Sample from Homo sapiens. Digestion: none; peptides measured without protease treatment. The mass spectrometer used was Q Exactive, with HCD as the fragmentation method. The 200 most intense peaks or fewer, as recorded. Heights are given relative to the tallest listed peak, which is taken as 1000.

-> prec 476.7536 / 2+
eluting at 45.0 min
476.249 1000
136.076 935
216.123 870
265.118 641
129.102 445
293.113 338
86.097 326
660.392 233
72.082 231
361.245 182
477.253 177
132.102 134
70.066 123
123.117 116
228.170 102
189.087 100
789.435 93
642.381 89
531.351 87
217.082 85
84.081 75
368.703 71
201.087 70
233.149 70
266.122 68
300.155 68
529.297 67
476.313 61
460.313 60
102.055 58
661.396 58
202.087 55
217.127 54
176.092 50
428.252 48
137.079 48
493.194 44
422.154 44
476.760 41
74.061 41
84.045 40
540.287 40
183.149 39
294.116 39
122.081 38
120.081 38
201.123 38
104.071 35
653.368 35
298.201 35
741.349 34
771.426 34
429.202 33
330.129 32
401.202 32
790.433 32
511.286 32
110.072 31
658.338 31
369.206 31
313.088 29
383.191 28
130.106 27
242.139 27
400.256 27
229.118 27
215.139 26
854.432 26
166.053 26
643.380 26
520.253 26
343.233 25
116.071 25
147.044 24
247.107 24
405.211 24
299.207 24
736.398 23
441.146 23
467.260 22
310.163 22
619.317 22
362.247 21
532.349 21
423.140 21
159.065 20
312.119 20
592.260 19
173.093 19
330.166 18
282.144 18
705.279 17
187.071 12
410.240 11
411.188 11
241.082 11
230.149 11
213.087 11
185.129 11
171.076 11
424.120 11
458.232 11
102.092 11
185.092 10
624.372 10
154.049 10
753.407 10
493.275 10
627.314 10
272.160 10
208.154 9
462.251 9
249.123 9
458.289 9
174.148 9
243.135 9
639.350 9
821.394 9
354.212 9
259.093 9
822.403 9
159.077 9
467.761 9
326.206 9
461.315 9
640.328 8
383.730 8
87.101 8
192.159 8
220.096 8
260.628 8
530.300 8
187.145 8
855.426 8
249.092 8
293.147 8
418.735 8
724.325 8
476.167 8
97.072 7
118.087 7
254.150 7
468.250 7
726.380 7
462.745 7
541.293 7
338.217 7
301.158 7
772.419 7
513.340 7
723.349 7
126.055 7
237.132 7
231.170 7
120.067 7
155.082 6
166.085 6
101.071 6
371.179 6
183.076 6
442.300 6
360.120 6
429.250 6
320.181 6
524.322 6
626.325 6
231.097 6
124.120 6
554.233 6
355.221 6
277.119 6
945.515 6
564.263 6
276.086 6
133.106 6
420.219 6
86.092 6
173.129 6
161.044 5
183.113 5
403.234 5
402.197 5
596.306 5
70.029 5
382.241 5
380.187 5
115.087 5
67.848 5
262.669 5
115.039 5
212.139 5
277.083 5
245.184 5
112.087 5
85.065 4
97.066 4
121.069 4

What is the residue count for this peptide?
A total of 8 residues.

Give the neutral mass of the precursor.
951.493 Da, which is the difference m/z − 1.00728 multiplied by 2.

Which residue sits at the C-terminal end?
Leucine or isoleucine [L/I].

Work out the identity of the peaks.
y1 +L at 132.102, y2 +T at 233.149, y3 +K at 361.245, y4 +V at 460.313, y5 +A at 531.351, y6 +E at 660.392, y7 +E at 789.435, b2 +YE at 293.113, b3 +E at 422.154, b4 +A at 493.194, b5 +V at 592.260, y2-H2O at 215.139, y3-H2O at 343.233, y4-H2O at 442.300, y5-H2O at 513.340, y6-H2O at 642.381, y7-H2O at 771.426, b7-H2O²⁺ at 402.197, a2 at 265.118, a5 at 564.263, internal EA-CO at 173.093, internal EA-H2O at 183.076, internal EA at 201.087, internal KT-H2O at 212.139, internal VK at 228.170, internal KT at 230.149, internal EE-CO at 231.097, internal EE-H2O at 241.082, internal EE at 259.093, internal EAV-H2O at 282.144, internal AVK at 299.207, internal EAV at 300.155, internal EEA-H2O at 312.119, internal EEA at 330.129, internal AVKT at 400.256, internal EAVK at 428.252, V immonium at 72.082, T immonium at 74.061, E-H2O immonium at 84.045, K-NH3 immonium at 84.081, L/I immonium at 86.097, E immonium at 102.055, Y immonium at 136.076, L/I immonium M+1 at 87.101, y1 M+1 at 133.106, Y immonium M+1 at 137.079, a2 M+1 at 266.122, b2 M+1 at 294.116, internal EAV M+1 at 301.158, y3 M+1 at 362.247, y4 M+1 at 461.315, y5 M+1 at 532.349, y6-H2O M+1 at 643.380, y6 M+1 at 661.396, y7 M+1 at 790.433

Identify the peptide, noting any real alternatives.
{"YEEAVKTL": "confident"}

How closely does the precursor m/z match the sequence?
Computed m/z 476.7529, giving +1.4 ppm error.

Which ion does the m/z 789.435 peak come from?
Ion: y7. m/z: 789.435. Corresponds to the last 7 residues (EEAVKTL), charge 1+.